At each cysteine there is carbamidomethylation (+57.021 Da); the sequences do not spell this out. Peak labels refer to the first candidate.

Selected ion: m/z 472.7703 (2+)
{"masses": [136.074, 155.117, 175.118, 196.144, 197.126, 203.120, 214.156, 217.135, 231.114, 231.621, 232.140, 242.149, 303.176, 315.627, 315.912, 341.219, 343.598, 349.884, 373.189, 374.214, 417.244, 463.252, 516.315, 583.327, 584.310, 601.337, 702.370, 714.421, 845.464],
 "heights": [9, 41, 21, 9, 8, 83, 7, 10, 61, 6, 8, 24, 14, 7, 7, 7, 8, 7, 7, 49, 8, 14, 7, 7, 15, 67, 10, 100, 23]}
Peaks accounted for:
  175.118 y(1)
  232.140 y(2)
  303.176 y(3)
  374.214 y(4)
  601.337 y(6)
  714.421 y(7)
  845.464 y(8)
  231.114 b(2)
  584.310 y(6)-17
  203.120 a(2)
  214.156 LQ-28 internal
  242.149 LQ internal
  341.219 LQV internal
  373.189 MLQ internal
Proposed peptide: VMLQVAAGR - secure, 99%
PTMs: none
Chemical formula: C40H73N13O11S
Theoretical neutral mass: 943.5273 Da
Mass error: -1.3 ppm
Explained intensity: 75%

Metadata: Proteins were subjected to digestion with trypsin. Mass spectrometer Orbitrap Exploris 480, fragmentation HCD.